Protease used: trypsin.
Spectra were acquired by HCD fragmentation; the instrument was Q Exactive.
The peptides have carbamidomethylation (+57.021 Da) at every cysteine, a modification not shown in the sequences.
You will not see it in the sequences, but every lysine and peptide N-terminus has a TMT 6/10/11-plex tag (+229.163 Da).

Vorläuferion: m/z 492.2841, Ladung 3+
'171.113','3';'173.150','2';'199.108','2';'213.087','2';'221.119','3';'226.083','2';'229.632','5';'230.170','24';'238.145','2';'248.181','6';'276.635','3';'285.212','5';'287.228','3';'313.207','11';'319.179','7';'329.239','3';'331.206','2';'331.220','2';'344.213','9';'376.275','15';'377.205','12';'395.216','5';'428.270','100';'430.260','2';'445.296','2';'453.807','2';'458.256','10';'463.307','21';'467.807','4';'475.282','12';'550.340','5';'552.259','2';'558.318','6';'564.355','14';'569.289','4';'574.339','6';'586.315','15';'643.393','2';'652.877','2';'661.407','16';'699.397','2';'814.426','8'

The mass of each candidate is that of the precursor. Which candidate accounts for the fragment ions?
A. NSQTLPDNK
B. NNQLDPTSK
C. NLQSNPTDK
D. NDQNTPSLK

Selected: B, NNQLDPTSK. b and y ion matches: 2 for A, 10 for B, 2 for C and 2 for D.

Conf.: 90%
Fragment ions:
| m/z | ion |
|---|---|
| 376.275 | y1 |
| 463.307 | y2 |
| 564.355 | y3 |
| 661.407 | y4 |
| 331.206 | y4^2 |
| 344.213 | b1 |
| 458.256 | b2 |
| 586.315 | b3 |
| 699.397 | b4 |
| 814.426 | b5 |
| 445.296 | y2-H2O |
| 643.393 | y4-H2O |
| 569.289 | b3-NH3 |
| 430.260 | a2 |
| 558.318 | a3 |
| 230.170 | intact tag |